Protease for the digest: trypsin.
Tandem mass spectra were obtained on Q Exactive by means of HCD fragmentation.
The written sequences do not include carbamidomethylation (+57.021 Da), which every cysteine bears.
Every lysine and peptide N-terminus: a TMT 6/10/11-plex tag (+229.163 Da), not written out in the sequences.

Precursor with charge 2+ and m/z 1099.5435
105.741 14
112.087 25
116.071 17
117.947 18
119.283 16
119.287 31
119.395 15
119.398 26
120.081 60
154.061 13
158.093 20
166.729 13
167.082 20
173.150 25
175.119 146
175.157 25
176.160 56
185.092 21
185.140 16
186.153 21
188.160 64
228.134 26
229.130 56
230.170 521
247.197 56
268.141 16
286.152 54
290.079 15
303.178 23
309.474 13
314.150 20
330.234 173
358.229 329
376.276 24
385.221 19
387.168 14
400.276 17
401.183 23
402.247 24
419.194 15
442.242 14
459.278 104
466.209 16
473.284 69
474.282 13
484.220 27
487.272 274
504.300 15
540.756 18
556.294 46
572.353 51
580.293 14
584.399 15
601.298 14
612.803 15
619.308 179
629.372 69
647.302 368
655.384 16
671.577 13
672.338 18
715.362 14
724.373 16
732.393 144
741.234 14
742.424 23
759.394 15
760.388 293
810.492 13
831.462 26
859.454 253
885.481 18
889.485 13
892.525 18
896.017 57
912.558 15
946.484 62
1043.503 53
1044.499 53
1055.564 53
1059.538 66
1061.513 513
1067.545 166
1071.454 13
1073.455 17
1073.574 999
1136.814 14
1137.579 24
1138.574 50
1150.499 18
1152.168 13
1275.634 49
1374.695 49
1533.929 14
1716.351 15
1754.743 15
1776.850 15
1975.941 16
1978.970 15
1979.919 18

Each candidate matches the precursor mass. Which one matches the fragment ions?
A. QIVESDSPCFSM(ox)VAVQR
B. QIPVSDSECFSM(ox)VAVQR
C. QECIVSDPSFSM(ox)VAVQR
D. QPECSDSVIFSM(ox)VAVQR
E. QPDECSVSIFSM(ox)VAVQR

Chosen: C (QECIVSDPSFSM(ox)VAVQR). Matched b and y ions per candidate: 6 for A, 6 for B, 13 for C, 6 for D and 6 for E.

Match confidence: confident, 99%
Ion assignments: y1+ 175.12 | y2+ 303.18 | y3+ 402.25 | y4+ 473.28 | y5+ 572.35 | y10+ 1137.58 | b1+ 358.23 | b2+ 487.27 | b3+ 647.30 | b4+ 760.39 | b5+ 859.45 | b6+ 946.48 | b7+ 1061.51 | y1-NH3+ 158.09 | y2-NH3+ 286.15 | y3-NH3+ 385.22 | y7-CH4SO+ 742.42 | y8-CH4SO+ 889.49 | y10-CH4SO+ 1073.57 | y12-CH4SO+ 1275.63 | y13-CH4SO+ 1374.70 | y16-CH4SO+ 1776.85 | b7-H2O+ 1043.50 | a1+ 330.23 | a2+ 459.28 | a3+ 619.31 | a4+ 732.39 | a5+ 831.46 | precursor-CH4SO++ 1067.55 | int(PS-H2O) 167.08 | int(PS) 185.09 | int(VQ) 228.13 | int(EC) 290.08 | int(PSFS) 419.19 | R-NH3 immonium 112.09 | F immonium 120.08 | whole tag 230.17 | b7-H2O+ M+1 1044.50